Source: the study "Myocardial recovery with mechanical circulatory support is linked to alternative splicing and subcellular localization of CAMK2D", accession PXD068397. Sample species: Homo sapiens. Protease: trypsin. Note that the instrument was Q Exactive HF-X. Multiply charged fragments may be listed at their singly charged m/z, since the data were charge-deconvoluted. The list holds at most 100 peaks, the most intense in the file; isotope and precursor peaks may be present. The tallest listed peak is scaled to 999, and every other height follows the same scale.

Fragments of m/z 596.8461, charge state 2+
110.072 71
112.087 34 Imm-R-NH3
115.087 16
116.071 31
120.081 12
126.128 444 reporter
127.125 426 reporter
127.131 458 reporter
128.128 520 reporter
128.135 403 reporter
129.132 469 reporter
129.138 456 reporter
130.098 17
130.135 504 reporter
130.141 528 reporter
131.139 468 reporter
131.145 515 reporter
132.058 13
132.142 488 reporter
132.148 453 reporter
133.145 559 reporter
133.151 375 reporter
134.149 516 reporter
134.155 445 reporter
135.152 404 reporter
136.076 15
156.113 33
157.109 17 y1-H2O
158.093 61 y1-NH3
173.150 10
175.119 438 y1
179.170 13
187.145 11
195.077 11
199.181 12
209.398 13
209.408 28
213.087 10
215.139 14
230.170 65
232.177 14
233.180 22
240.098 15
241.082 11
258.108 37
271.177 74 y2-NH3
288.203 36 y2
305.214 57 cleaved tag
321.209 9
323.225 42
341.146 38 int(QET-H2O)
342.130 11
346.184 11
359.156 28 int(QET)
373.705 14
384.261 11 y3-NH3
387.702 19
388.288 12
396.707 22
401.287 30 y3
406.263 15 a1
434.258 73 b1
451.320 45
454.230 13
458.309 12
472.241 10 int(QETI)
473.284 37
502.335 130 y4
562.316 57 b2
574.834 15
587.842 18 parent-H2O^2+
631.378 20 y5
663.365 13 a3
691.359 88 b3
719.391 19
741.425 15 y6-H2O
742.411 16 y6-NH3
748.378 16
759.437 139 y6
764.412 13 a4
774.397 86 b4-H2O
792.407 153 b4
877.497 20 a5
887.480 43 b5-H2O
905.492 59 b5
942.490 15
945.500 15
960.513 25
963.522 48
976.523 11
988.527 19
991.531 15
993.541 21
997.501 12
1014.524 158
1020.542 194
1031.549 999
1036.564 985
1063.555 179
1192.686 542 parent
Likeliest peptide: (+304.21)-EQETILR 0.99
Chemical formula: C45[13C]7H90N12[15N]2O17
Mass error: -0.6 ppm
Bonds covered: 6 of 6
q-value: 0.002
From protein: Titin (TTN, Q8WZ42)
Taxon: Homo sapiens
Measured neutral mass: 1191.678 Da
Stretches of unproven order: none